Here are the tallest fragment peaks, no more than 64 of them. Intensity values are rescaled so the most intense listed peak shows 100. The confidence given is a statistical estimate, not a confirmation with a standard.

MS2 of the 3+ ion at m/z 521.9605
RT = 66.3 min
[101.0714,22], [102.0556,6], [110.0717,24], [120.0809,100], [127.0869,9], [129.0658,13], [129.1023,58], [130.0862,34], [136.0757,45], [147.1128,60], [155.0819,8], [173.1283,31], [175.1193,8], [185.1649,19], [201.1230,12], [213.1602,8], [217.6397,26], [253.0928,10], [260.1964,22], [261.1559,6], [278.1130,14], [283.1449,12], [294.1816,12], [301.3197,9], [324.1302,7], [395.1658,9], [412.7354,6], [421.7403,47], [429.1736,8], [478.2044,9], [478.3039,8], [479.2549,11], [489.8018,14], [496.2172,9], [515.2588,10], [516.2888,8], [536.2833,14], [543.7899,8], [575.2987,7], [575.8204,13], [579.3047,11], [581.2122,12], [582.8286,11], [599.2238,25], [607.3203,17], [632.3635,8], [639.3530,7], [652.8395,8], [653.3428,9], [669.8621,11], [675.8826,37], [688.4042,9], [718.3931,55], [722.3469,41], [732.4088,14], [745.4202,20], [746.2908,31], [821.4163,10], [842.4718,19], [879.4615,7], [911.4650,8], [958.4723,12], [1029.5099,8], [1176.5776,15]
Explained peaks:
imm. F	120.0809
y1	147.1128
y1-H2O	129.1023
y13²⁺	718.3931
y1-NH3	130.0862
y2	260.1964
y10-NH3²⁺	575.8204
y12²⁺	669.8621
b11²⁺	579.3047
y6-H2O	688.4042
b12²⁺ 13C	653.3428
b12²⁺	652.8395
precursor-NH3³⁺	516.2888
y4	478.3039
b10²⁺	543.7899
Potential peptides:
1) KPGNFRGTLDAFLK | fairly confident, 90%
Molecular formula: C72H114N20O19 | Monoisotopic mass: 1562.8569 Da | Error: +1.8 ppm | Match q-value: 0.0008 | Precursor neutral mass: 1562.860 Da | Residues the ladder does not order: G3-D10
Apparently also in the isolation window: HDAATCFVDAGNAFK, 3+, precursor 522.90. Ions: b2 253.0928, y2 294.1816, b3 324.1302, b4 395.1658, b5 496.2172, y5 536.2833, b6 599.2238, y6 607.3203, y7 722.3469, b7 746.2908, y8 821.4163

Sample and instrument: The sample analysed here came from Mus musculus. Experimental condition: strain: C57BL/10J; extract: SDS lysate, MED FASP LysC and trypsin digest. Digestion protease: trypsin. How were the spectra acquired? On Q Exactive HF, using HCD.